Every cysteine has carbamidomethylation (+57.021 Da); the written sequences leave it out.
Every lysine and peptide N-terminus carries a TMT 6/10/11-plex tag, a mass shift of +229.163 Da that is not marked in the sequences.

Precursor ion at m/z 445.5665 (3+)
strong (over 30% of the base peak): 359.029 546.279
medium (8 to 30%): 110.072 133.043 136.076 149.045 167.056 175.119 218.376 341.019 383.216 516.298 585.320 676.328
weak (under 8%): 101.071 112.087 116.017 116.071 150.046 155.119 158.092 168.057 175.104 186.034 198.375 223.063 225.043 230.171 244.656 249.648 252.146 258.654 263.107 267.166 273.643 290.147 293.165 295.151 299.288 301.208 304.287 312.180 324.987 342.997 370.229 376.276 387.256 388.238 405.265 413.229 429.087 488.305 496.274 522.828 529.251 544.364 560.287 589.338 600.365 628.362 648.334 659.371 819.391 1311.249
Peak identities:
mz,ion
101.071,imm Q
110.072,imm H
112.087,imm R-NH3
133.043,imm C(cam)
136.076,imm Y
158.092,y1-NH3
175.119,y1
230.171,intact tag
273.643,y4^2
295.151,y2-NH3
301.208,b1
312.180,y2
370.229,b2-H2O
383.216,y3
388.238,b2
488.305,a3
516.298,b3
529.251,y4-NH3
546.279,y4
648.334,a4
659.371,y5
676.328,b4
819.391,y6
Peptide candidates:
1. ASQCIYAHR	99%
PTMs: only the fixed ones
Elemental formula: C54[13C]4H92N17[15N]O16S
Bond coverage: 8 of 8
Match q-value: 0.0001
Organism: Rattus norvegicus
Residues the ladder does not order: none

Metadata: Sample origin: Rattus norvegicus. Sample details: material: adenohypophysis; multiplexed conditions: negative control and GnRH (gonadorelin) treated. Proteins were subjected to digestion with trypsin. Tandem mass spectra were obtained on Q Exactive HF by means of HCD fragmentation.